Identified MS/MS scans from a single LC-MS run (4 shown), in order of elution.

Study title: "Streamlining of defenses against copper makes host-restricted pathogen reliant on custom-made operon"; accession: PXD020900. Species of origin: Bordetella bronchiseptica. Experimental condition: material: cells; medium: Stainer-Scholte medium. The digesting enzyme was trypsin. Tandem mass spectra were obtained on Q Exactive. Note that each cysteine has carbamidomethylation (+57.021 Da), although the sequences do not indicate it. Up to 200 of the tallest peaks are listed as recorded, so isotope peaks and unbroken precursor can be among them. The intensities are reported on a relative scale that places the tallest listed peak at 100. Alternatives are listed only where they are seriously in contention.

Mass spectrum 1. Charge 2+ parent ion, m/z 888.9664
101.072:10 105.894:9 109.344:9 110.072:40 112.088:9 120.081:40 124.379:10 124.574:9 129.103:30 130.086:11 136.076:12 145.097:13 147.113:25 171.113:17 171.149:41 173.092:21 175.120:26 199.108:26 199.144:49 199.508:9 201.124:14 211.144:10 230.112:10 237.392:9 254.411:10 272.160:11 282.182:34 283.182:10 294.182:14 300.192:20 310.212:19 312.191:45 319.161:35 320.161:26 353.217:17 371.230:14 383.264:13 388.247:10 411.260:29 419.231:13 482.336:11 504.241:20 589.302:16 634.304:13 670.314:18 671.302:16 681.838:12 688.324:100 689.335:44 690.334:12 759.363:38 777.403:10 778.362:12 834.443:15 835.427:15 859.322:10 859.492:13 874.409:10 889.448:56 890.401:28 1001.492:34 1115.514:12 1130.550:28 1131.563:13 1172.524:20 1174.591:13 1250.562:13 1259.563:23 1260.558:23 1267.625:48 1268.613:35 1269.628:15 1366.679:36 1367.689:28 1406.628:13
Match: TPLVVHEQNAVAGTANR 90%
Modifications: none | Calculated mass: 1775.9278 Da | Precursor error: -5.4 ppm | Source protein: UDP-N-acetylglucosamine--N-acetylmuramyl-(pentapeptide) pyrophosphoryl-undecaprenol N-acetylglucosamine transferase (murG, Q7WFS2) | Stretches of unproven order: T1-P2, E7-V11, A12-N16
Fragment matches:
ion	m/z
y1	175.120
y6	589.302
y11	1130.550
y12	1267.625
y12(2+)	634.304
y13	1366.679
b2	199.108
b3	312.191
b4	411.260
b3-H2O	294.182
b9-NH3	1001.492
a2	171.113
a4	383.264
int AGT	230.112
int PLV	310.212
immonium Q	101.072
immonium H	110.072
immonium R-NH3	112.088
y11+i	1131.563
y13+i	1367.689
Probably mixed in: VVTAFSGNNQAPSGQGDK (2+, m/z 888.93): y1 147.113, b2 199.144, b3 300.192, y3 319.161, b4 371.230, y5 504.241, y7 688.324, y8 759.363, y12 1172.524, y13 1259.563, y14 1406.628

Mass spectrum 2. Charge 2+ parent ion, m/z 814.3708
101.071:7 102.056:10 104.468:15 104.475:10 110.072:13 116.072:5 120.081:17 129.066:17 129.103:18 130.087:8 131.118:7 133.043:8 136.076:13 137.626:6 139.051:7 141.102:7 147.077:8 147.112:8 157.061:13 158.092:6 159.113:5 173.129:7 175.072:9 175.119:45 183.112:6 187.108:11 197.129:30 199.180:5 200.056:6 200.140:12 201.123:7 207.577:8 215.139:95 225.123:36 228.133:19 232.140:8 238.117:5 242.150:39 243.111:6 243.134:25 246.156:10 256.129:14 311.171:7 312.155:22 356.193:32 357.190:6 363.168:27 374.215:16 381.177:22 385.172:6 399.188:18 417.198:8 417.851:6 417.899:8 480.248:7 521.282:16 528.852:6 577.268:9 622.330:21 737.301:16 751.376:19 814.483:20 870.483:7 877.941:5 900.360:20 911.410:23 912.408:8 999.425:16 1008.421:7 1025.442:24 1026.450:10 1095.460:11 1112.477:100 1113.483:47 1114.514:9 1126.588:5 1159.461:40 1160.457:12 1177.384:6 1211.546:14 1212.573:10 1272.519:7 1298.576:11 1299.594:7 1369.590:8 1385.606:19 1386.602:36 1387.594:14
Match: EISSVSNCETFQAR 99%
Modifications: only the fixed ones | Calculated mass: 1626.7308 Da | Precursor error: -2.3 ppm | Source protein: Serine--tRNA ligase (serS, Q7WCM7) | Stretches of unproven order: E1-I2
Fragment matches:
ion	m/z
y1	175.119
y2	246.156
y3	374.215
y4	521.282
y5	622.330
y6	751.376
y7	911.410
y8	1025.442
y9	1112.477
y10	1211.546
y11	1298.576
y12	1385.606
b2	243.134
b4	417.198
y1-NH3	158.092
y3-NH3	357.190
y8-NH3	1008.421
y9-NH3	1095.460
b2-H2O	225.123
b3-H2O	312.155
b4-H2O	399.188
a1	102.056
a2	215.139
int SS-CO	147.077
int SS-H2O	157.061
int SV-CO	159.113
int IS-CO	173.129
int SS	175.072
int IS-H2O	183.112
int SV	187.108
int IS	201.123
immonium Q	101.071
immonium F	120.081
immonium C(cam)	133.043
y7+i	912.408
y8+i	1026.450
y9+i	1113.483

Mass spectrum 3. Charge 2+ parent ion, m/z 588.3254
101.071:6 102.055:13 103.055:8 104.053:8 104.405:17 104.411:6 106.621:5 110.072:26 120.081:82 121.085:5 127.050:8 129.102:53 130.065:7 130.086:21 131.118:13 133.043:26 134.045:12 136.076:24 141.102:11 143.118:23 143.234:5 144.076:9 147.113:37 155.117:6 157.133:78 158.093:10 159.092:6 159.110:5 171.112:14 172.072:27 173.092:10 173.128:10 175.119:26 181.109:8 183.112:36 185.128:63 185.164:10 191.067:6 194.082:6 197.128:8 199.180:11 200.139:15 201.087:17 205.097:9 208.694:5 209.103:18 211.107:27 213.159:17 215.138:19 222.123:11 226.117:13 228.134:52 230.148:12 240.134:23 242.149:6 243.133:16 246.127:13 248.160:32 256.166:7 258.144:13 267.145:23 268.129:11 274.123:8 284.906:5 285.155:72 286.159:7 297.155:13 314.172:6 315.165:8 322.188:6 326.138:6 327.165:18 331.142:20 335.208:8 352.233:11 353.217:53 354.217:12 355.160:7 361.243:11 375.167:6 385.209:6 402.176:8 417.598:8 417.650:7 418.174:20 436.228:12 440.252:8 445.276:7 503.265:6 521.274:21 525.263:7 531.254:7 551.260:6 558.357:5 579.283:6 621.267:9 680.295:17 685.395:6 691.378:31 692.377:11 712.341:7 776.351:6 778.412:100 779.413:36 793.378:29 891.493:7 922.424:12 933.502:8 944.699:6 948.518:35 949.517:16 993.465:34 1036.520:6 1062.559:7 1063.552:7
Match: LNGISGLCITK 99%
Modifications: only the fixed ones | Calculated mass: 1174.6380 Da | Precursor error: -1.5 ppm | Source protein: Adenylosuccinate synthetase (purA, Q7WHP1) | Stretches of unproven order: G6-L7
Fragment matches:
ion	m/z
y1	147.113
y2	248.160
y3	361.243
y4	521.274
y6	691.378
y7	778.412
y8	891.493
y9	948.518
y10	1062.559
b2	228.134
b3	285.155
y1-H2O	129.102
y1-NH3	130.086
y2-H2O	230.148
y4-H2O	503.265
b2-NH3	211.107
b3-H2O	267.145
b3-NH3	268.129
b6-NH3	525.263
a2	200.139
int GIS-H2O	240.134
int GIS	258.144
int GISG	315.165
int GLC	331.142
int CIT	375.167
int SGLC	418.174
immonium C(cam)	133.043
b3+i	286.159
y6+i	692.377
y7+i	779.413
y9+i	949.517

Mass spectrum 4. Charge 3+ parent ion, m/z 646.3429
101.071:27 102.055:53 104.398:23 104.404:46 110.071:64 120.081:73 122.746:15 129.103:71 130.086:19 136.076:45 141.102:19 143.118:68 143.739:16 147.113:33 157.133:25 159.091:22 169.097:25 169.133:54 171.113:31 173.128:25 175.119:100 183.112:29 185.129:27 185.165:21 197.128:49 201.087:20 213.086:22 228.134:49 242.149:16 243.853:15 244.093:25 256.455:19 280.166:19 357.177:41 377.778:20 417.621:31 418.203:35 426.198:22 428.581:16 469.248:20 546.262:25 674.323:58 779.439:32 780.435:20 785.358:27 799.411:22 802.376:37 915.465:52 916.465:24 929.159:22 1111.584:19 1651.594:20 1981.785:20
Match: INELGVAEPVIQQQGADR 99%
Modifications: none | Calculated mass: 1936.0014 Da | Precursor error: +2.8 ppm | Source protein: Protein translocase subunit SecD (secD, A0ABR4R998) | Stretches of unproven order: I1-N2, L4-E8, P9-V10, G15-D17
Fragment matches:
ion	m/z
y1	175.119
y4	418.203
y5	546.262
y6	674.323
y7	802.376
y8	915.465
y10	1111.584
b2	228.134
b3	357.177
y7-NH3	785.358
int GAD	244.093
immonium Q	101.071
immonium E	102.055
y8+i	916.465